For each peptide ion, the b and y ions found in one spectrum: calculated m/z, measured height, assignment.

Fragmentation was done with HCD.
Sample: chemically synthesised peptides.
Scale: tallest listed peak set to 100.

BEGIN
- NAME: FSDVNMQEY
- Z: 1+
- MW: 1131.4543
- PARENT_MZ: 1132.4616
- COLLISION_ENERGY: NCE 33
M/Z	Rel. Int.	Annotation
182.081	32	y1
235.108	11	b2
311.124	6	y2
350.135	100	b3
439.182	14	y3
449.203	25	b4
563.246	32	b5
570.223	4	y4
694.286	46	b6
822.345	6	b7
951.388	4	b8
END

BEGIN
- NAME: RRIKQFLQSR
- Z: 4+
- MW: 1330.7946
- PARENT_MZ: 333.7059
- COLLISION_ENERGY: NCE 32
M/Z	Rel. Int.	Annotation
157.108	6	b2^2
175.119	33	y1
228.154	2	b5^3
262.151	44	y2
277.177	3	b6^3
277.698	18	b4^2
313.210	1	b2
341.727	30	b5^2
390.210	100	y3
415.261	25	b6^2
426.294	5	b3
471.803	6	b7^2
503.294	17	y4
554.389	2	b4
682.447	5	b5
END

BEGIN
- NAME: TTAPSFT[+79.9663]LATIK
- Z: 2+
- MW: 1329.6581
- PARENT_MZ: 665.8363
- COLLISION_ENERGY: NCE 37
M/Z	Rel. Int.	Annotation
147.113	78	y1
203.103	59	b2
260.197	28	y2
361.245	47	y3
432.282	48	y4
529.270	100	y9^2
545.366	52	y5
726.380	8	y6
873.448	12	y7
1057.533	44	y9
END

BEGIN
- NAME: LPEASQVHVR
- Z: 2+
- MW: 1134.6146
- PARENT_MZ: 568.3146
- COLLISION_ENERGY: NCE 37
M/Z	Rel. Int.	Annotation
175.119	33	y1
211.144	13	b2
274.187	10	y2
340.187	5	b3
411.246	24	y3
463.246	6	y8^2
510.315	13	y4
511.773	73	y9^2
638.373	15	y5
725.405	44	y6
796.442	100	y7
925.485	78	y8
1022.538	20	y9
END

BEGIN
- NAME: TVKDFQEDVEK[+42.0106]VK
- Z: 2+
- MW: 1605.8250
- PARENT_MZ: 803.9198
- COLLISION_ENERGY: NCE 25
M/Z	Rel. Int.	Annotation
147.113	4	y1
246.181	5	y2
329.218	3	b3
416.287	5	y3
444.245	10	b4
545.329	5	y4
591.314	6	b5
644.398	8	y5
681.333	5	b11^2
703.862	100	y11^2
719.372	5	b6
730.867	1	b12^2
753.396	5	y12^2
759.425	8	y6
848.415	3	b7
888.467	9	y7
963.442	6	b8
1016.526	12	y8
1062.510	3	b9
1163.594	16	y9
1191.553	3	b10
1278.621	28	y10
1361.658	3	b11
1406.716	8	y11
1460.727	3	b12
END

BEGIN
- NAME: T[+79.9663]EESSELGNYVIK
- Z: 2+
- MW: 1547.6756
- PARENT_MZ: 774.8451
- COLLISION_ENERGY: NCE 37
M/Z	Rel. Int.	Annotation
147.113	78	y1
260.197	79	y2
359.265	34	y3
522.329	26	y4
636.372	24	y5
693.393	100	y6
806.477	68	y7
935.520	31	y8
1022.552	30	y9
1109.584	86	y10
1238.626	21	y11
END

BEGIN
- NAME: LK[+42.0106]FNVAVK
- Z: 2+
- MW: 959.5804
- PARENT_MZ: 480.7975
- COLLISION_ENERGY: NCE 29
M/Z	Rel. Int.	Annotation
147.113	36	y1
246.181	15	y2
284.197	61	b2
317.218	19	y3
416.287	6	y4
424.255	16	y7^2
431.265	13	b3
530.330	16	y5
644.377	5	b5
677.398	100	y6
847.504	39	y7
END